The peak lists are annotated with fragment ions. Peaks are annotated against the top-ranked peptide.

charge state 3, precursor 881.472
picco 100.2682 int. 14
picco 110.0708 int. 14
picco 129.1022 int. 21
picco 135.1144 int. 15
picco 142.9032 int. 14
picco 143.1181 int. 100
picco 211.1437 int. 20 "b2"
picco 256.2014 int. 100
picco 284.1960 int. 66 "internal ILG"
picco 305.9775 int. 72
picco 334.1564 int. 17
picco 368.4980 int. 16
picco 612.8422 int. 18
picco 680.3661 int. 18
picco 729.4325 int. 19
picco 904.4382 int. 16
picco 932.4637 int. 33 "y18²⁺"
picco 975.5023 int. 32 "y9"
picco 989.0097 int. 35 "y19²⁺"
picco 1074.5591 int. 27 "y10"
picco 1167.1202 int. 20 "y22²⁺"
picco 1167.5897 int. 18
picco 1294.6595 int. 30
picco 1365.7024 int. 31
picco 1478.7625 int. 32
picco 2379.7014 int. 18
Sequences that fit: {"IPVENILGEVGDGFKVAMNILNSGR": 0.90}
Modifications: none; Elemental formula: C116H192N32O36S; Calculated mass: 2641.3898 Da; Explained intensity: 29%; Bond coverage: 6 of 24; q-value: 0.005; From protein: Complex I assembly factor ACAD9, mitochondrial (ACAD9, Q9H845); Location: 280-304; Stretches of unproven order: I1-P2, E4-I6, G8-K15, A17-R25

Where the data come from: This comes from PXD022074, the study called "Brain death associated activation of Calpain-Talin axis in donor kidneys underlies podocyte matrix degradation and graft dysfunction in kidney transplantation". Sample origin: Homo sapiens. Protease for the digest: trypsin. Measured on Q Exactive HF.